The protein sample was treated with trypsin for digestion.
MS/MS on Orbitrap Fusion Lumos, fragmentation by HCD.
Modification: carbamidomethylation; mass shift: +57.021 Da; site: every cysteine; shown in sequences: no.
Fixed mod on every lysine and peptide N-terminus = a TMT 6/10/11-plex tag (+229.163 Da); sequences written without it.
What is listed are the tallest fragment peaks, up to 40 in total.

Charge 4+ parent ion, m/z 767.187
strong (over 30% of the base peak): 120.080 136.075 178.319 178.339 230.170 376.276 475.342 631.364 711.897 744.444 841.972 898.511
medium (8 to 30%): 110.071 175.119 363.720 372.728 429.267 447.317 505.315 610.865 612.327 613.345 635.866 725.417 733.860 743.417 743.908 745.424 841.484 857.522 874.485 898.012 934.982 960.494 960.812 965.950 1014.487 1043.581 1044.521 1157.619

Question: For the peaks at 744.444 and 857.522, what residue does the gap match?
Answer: The gap amounts to 113.078; the matching residue is leucine or isoleucine (L/I) at residue mass 113.084.

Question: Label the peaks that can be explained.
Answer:
- 505.315: y2 +KE
- 610.865: y6^2
- 711.897: y8^2 +SD
- 841.972: y10^2 +FL
- 898.511: y11^2 +I
- 429.267: b2 +QA
- 631.364: b4 +TT
- 744.444: b5 +I
- 857.522: b6 +I
- 1043.581: b8 +AD
- 1157.619: b9 +N
- 613.345: b4-H2O
- 120.080: immonium F
- 230.170: tag ion

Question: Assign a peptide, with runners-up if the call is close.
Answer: QATTIIADNIIFLSDQTKEKE [very high]

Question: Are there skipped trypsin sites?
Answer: 2, C-terminal to K18 and K20.

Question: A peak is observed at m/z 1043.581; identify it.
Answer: The ion b8 gives the peak at m/z 1043.581; it corresponds to the first 8 residues (QATTIIAD), charge 1+.

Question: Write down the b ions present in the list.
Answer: b2, b4, b5, b6, b8 and b9.